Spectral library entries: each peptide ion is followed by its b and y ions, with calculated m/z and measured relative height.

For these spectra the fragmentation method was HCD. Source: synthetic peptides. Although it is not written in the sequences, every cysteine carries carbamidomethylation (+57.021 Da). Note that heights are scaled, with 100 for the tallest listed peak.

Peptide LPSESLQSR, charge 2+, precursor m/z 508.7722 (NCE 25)
452.23:100.0 [y8^2]
806.40:28.3 [y7]
903.45:9.8 [y8]
590.33:8.3 [y5]
211.14:7.5 [b2]
719.37:5.8 [y6]
427.22:2.0 [b4]
390.21:2.0 [y3]
503.29:1.9 [y4]
403.70:1.7 [y7^2]
262.15:1.4 [y2]
298.18:1.2 [b3]
514.25:0.8 [b5]
175.12:0.3 [y1]
755.39:0.3 [b7]

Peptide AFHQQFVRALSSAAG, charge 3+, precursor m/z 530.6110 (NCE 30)
147.08:100.0 [y2]
599.83:96.6 [b10^2]
643.34:71.6 [b11^2]
686.86:70.7 [b12^2]
722.38:68.4 [b13^2]
543.29:68.2 [b9^2]
356.17:38.3 [b3]
484.23:21.7 [b4]
612.29:15.8 [b5]
507.77:9.7 [b8^2]

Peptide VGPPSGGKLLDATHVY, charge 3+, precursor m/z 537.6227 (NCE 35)
679.36:100.0 [y13^2]
157.10:28.0 [b2]
281.15:27.3 [y2]
705.32:25.8 [y6]
630.83:25.1 [y12^2]
182.08:23.6 [y1]
756.40:23.4 [y15^2]
418.21:23.4 [y3]
530.30:22.9 [y9^2]
727.89:18.8 [y14^2]
590.29:17.9 [y5]
818.40:15.3 [y7]
680.37:15.0 [b8]
587.32:10.3 [y11^2]
665.86:9.9 [b14^2]
519.26:9.5 [y4]
931.49:8.3 [y8]
1357.71:7.8 [y13]
254.15:7.0 [b3]
1260.66:4.5 [y12]
1173.63:3.7 [y11]
466.25:3.1 [y8^2]
1059.58:2.9 [y9]
351.20:2.9 [b4]
409.71:2.4 [y7^2]
1116.60:1.8 [y10]
793.46:1.6 [b9]
438.23:1.6 [b5]
558.81:1.4 [y10^2]
511.29:0.8 [b11^2]
1193.65:0.8 [b13]
397.23:0.7 [b9^2]
353.16:0.5 [y6^2]
260.13:0.4 [y4^2]

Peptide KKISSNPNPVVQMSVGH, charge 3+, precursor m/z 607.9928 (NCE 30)
757.37:100.0 [y7]
156.08:91.2 [y1]
953.49:88.8 [y9]
477.25:69.1 [y9^2]
129.10:61.3 [b2^2]
869.48:56.0 [b8]
435.25:49.9 [b8^2]
658.39:47.8 [b6]
213.10:37.8 [y2]
530.24:36.5 [y5]
399.20:31.8 [y4]
483.77:31.1 [b9^2]
533.31:25.6 [b10^2]
428.72:22.6 [y8^2]
856.43:22.2 [y8]
378.22:15.0 [b7^2]
582.80:11.7 [y11^2]
312.17:11.5 [y3]
783.39:8.8 [y15^2]
370.28:6.1 [b3]
1065.61:5.6 [b10]
329.65:4.9 [y6^2]
257.20:4.5 [b2]
755.44:4.4 [b7]
379.19:4.3 [y7^2]
646.87:3.8 [b12^2]
712.39:3.6 [b13^2]
329.70:3.1 [b6^2]

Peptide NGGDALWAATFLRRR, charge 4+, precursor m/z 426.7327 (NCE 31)
495.80:100.0 [y8^2]
588.84:62.3 [y9^2]
460.28:43.4 [y7^2]
424.76:17.1 [y6^2]
175.12:15.4 [y1]
645.38:11.4 [y10^2]
330.87:7.1 [y8^3]
392.90:4.0 [y9^3]
374.24:3.5 [y5^2]
680.90:3.5 [y11^2]
344.12:3.5 [b4]
415.16:3.1 [b5]
172.07:3.0 [b2]
307.19:2.6 [y7^3]
430.59:2.3 [y10^3]
738.42:1.6 [y12^2]
283.51:1.6 [y6^3]
528.24:0.9 [b6]
300.71:0.6 [y4^2]
229.09:0.6 [b3]
530.63:0.5 [y14^3]

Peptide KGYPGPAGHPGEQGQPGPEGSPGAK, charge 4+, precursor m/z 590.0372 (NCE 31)
448.73:100.0 [y10^2]
896.45:88.3 [y10]
742.37:56.8 [y8]
371.69:49.5 [y8^2]
574.78:49.5 [b12^2]
372.22:38.6 [y4]
865.43:37.0 [b9]
433.22:36.5 [b9^2]
799.39:35.2 [y9]
510.26:32.6 [b11^2]
667.32:30.5 [b14^2]
516.28:28.0 [y6]
731.35:20.8 [b15^2]
645.32:20.4 [y7]
638.81:16.4 [b13^2]
147.11:14.6 [y1]
808.38:10.1 [b17^2]
481.75:8.9 [b10^2]
459.26:8.0 [y5]
400.20:7.8 [y9^2]
539.26:7.7 [b17^3]
671.35:6.2 [b7]
445.21:5.9 [b14^3]
383.52:5.9 [b12^3]

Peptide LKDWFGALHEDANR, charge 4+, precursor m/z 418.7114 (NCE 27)
491.74:100.0 [y9^2]
371.17:45.4 [y6^2]
604.27:26.2 [y5]
427.71:18.9 [y7^2]
741.33:15.5 [y6]
520.25:13.5 [y13^3]
463.23:11.7 [y8^2]
565.27:11.4 [y10^2]
475.23:10.2 [y4]
360.20:10.1 [y3]
543.29:4.8 [b4]
242.19:4.0 [b2]
715.83:3.9 [y12^2]
357.21:3.8 [b3]
658.31:2.6 [y11^2]
175.12:2.5 [y1]
854.41:1.8 [y7]
377.18:1.7 [y10^3]
345.68:1.5 [b5^2]
289.16:1.4 [y2]
818.42:1.0 [b7]
272.15:0.9 [b4^2]
982.47:0.8 [y9]
328.16:0.6 [y9^3]
747.38:0.4 [b6]
690.36:0.4 [b5]
925.45:0.2 [y8]
1129.54:0.2 [y10]